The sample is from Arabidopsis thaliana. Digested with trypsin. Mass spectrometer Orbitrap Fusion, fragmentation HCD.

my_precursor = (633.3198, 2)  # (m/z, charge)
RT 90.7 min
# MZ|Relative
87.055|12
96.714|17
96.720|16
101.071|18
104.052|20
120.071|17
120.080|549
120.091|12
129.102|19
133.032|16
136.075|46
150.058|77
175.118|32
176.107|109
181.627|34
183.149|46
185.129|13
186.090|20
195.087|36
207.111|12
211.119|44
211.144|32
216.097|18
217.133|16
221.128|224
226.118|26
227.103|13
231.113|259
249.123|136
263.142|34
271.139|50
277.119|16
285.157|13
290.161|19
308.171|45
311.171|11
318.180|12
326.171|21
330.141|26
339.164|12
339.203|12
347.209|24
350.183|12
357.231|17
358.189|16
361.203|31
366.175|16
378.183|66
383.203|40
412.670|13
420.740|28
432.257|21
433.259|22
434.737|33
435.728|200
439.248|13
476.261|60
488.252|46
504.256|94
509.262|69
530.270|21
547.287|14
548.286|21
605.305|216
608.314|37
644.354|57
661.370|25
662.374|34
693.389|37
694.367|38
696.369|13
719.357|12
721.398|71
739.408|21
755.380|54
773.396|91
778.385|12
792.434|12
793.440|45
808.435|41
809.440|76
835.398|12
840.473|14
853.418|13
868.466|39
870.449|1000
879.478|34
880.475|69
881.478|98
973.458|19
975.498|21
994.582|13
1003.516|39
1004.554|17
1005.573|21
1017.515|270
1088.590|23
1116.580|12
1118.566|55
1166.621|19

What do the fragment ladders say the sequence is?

The precursor has m/z 633.3198 and charge 2+, which gives a neutral mass of 1264.625 Da.

y series, reading in from the C-terminus, initial value water plus a proton (19.018):
y1 150.058: +131.040 = M
y2 263.142: +113.084 = L/I
y 488.252: +225.110 = tentatively P + Q, order unknown
y 644.354: +156.102 = R
y 773.396: +129.042 = E
y 870.449: +97.053 = P
y 1017.515: +147.066 = F
y 1118.566: +101.051 = T
Subtracting the last y ion from MH+: 147.07 = F

For the b series, read from the N-terminus and start from a proton (1.007):
b2 249.123: +248.116 = tentatively F + T, order unknown
b 778.385: +529.262 = a gap, not read here
b 1116.580: +338.195 = a gap, not read here
(MH+ - H2O) less the final b ion: 131.04 = M

Reading, N- to C-terminus: FTFPER[225.110 Da]LM (unresolved stretches are given as masses). Read L as L or I.

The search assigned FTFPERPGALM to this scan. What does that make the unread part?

The gap of 225.110 is PGA, calculated 225.111.
Whole peptide: calculated 1264.627 Da, measured 1264.625.

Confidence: confident, 99%
Matched peaks: y1 = 150.06; y2 = 263.14; y5 = 488.25; y6 = 644.35; y7 = 773.40; y8 = 870.45; y8++ = 435.73; y9 = 1017.52; y9++ = 509.26; y10 = 1118.57; b2 = 249.12; b6 = 778.39; b10 = 1116.58; y7-H2O = 755.38; y8-NH3 = 853.42; b2-H2O = 231.11; b3-H2O = 378.18; a2 = 221.13; a10 = 1088.59; int(AL) = 185.13; int(PGA) = 226.12; int(PE) = 227.10; int(PGAL) = 339.20; int(PER) = 383.20; int(FPER) = 530.27; int(PERPGA) = 608.31; immonium M = 104.05; immonium F = 120.08